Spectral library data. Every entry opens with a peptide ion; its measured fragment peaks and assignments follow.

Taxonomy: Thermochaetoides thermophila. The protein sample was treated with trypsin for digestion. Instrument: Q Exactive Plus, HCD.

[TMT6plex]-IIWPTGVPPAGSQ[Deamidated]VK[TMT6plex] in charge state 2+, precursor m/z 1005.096
[149.543,54]
[149.549,47]
[149.557,159]
[149.563,47]
[149.570,51]
[173.464,58]
[230.169,308] intact tag
[248.180,45]
[315.258,148] a(1)
[343.253,345] b(1)
[355.196,37] int. PTGV
[376.274,201] y(1)
[428.342,46] a(2)
[456.337,567] b(2)
[475.343,64] y(2)
[489.358,74]
[507.293,104] y(8)++
[513.357,49]
[534.343,88]
[604.387,39] y(3)
[614.420,106] a(3)
[642.416,387] b(3)
[709.480,53]
[746.422,127]
[808.547,76]
[809.553,76]
[897.538,185] b(6)
[916.527,119] y(7)
[968.609,97] a(7)
[995.573,57] y(8)-H2O
[996.603,264] b(7)
[1012.580,58]
[1013.580,1000] y(8)
[1169.669,70] y(10)
[1199.682,61]
[1200.685,87]
[1270.718,48] y(11)
[1349.762,38] y(12)-H2O
[1367.767,293] y(12)
[1553.843,51] y(13)
Reliability: 95%

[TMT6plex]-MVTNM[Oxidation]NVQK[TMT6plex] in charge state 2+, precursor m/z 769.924
[173.467,58]
[230.169,133] intact tag
[248.180,62]
[333.215,29] a(1)
[361.209,78] b(1)
[376.274,56] y(1)
[432.282,23] a(2)
[460.278,55] b(2)
[504.333,55] y(2)
[561.324,31] b(3)
[603.402,17] y(3)
[647.373,28] a(4)
[675.369,25] b(4)
[702.406,72]
[717.447,39] y(4)
[719.703,62]
[720.037,43]
[720.368,30]
[729.412,84]
[734.705,17]
[737.925,1000] p-CH4SO++
[761.411,34] p-NH3++
[762.412,46]
[800.483,27] y(5)-CH4SO
[818.438,25]
[872.449,30] b(6)-CH4SO
[914.524,27] y(6)-CH4SO
[971.515,28] b(7)-CH4SO
[1015.572,61] y(7)-CH4SO
[1079.570,20] y(7)
[1099.577,17] b(8)-CH4SO
[1114.641,44] y(8)-CH4SO
[1245.683,30]
[1300.698,18]
[1316.710,20]
[1317.716,80]
[1318.716,100]
[1381.718,31]
[1382.719,36]
[1383.723,43]
Reliability: 99%

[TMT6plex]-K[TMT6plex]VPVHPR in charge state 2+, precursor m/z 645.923
[110.071,49] imm H
[156.122,45]
[157.108,38] y(1)-H2O
[158.136,42]
[175.118,106] y(1)
[212.139,61]
[230.169,179] intact tag
[248.180,90]
[255.144,197] y(2)-NH3
[272.171,283] y(2)
[392.202,49] y(3)-NH3
[409.229,60] y(3)
[427.813,54]
[441.810,97] b(4)++
[496.343,159]
[510.340,423] b(5)++
[559.431,47] a(1)
[567.367,75]
[567.870,118]
[587.427,268] b(1)
[588.322,43] y(5)-NH3
[605.350,234] y(5)
[615.907,169]
[624.912,55]
[636.916,99] p-H2O++
[637.411,879] p-NH3++
[658.501,72] a(2)
[686.495,277] b(2)
[704.419,164] y(6)
[854.620,77] a(4)
[882.615,229] b(4)
[991.676,102] a(5)
[1018.674,33]
[1019.674,380] b(5)
[1061.676,142]
[1115.688,52]
[1116.689,101]
[1118.698,62]
[1132.712,308]
[1133.712,1000]
Reliability: 95%